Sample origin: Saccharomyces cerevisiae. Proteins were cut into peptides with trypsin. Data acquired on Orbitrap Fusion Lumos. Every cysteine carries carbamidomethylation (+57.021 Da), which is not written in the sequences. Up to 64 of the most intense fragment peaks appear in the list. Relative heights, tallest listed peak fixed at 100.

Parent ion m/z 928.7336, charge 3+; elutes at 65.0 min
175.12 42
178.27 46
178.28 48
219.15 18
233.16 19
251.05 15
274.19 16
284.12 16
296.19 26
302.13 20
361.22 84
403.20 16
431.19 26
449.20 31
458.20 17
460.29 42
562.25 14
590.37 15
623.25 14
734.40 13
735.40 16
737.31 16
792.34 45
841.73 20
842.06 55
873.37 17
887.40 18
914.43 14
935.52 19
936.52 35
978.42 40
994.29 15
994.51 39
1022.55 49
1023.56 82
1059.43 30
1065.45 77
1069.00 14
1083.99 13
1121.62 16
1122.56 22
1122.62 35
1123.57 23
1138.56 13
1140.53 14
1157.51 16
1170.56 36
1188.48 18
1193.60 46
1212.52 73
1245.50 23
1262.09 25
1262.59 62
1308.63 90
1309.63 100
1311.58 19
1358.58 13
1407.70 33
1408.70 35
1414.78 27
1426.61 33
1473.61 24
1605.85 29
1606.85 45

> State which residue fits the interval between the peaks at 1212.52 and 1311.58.
The difference is 99.06, which corresponds to valine (V), residue mass 99.07.

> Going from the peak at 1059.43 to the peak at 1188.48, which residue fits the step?
Spacing 129.05 -> glutamate (E), residue mass 129.04.

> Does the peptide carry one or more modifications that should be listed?
Yes, the peptide carries deamidation on N4.

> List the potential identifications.
REGN[Deamidated]TANEGEEGLDVFSWTEEEER
Chance of being right: 0.90
Lower-ranked matches: REGNTAN[Deamidated]EGEEGLDVFSWTEEEER [0.05]
The site of the modification is ambiguous.

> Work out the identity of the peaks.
{"y1": 175.12, "internal DVFS": 449.20, "b4": 458.20, "y4": 562.25, "b12^2": 623.25, "b14^2": 737.31, "y6": 792.34, "b8": 873.37, "y7": 978.42, "b10": 1059.43, "y8": 1065.45, "b11": 1188.48, "y9": 1212.52, "b12": 1245.50, "y10": 1311.58, "b13": 1358.58, "y11": 1426.61, "b14": 1473.61}

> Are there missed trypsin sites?
It contains 1, located after R1.